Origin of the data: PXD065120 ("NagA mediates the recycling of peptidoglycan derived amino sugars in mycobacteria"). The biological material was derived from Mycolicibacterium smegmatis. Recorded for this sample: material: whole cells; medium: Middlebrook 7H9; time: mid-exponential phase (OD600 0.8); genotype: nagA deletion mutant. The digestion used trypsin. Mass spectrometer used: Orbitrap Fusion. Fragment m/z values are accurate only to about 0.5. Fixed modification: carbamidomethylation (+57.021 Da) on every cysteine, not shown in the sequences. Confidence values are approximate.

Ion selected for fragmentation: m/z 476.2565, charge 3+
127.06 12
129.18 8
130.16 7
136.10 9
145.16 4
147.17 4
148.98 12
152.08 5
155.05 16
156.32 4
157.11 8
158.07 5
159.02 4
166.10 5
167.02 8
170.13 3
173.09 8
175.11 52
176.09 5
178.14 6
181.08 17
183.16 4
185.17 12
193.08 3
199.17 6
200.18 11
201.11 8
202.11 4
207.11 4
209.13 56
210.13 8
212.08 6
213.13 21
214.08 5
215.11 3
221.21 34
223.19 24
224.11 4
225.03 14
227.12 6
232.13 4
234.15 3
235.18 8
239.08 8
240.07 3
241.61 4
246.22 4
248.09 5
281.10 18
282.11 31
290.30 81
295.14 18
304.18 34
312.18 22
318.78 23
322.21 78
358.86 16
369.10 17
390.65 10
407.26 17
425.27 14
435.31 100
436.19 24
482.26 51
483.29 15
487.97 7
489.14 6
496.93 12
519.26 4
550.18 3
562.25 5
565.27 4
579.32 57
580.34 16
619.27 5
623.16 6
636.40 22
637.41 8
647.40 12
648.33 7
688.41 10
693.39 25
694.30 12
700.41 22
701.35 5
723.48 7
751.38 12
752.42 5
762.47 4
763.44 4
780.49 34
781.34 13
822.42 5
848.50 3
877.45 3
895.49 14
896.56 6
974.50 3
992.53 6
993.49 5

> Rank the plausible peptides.
HAIIPDSGGPGLHR
Probability correct: 0.99

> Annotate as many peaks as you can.
175.11 y1 +R; 312.18 y2 +H; 425.27 y3 +L; 213.13 y3++; 482.26 y4 +G; 579.32 y5 +P; 290.30 y5++; 636.40 y6 +G; 318.78 y6++; 693.39 y7 +G; 780.49 y8 +S; 390.65 y8++; 895.49 y9 +D; 992.53 y10 +P; 496.93 y10++; 209.13 b2 +HA; 322.21 b3 +I; 435.31 b4 +I; 647.40 b6 +PD; 848.50 b9 +SGG; 295.14 y2-NH3; 877.45 y9-H2O; 304.18 b3-H2O; 358.86 b7-H2O++; 181.08 a2; 436.19 b4 iso1; 483.29 y4 iso1; 580.34 y5 iso1; 637.41 y6 iso1; 694.30 y7 iso1; 781.34 y8 iso1; 896.56 y9 iso1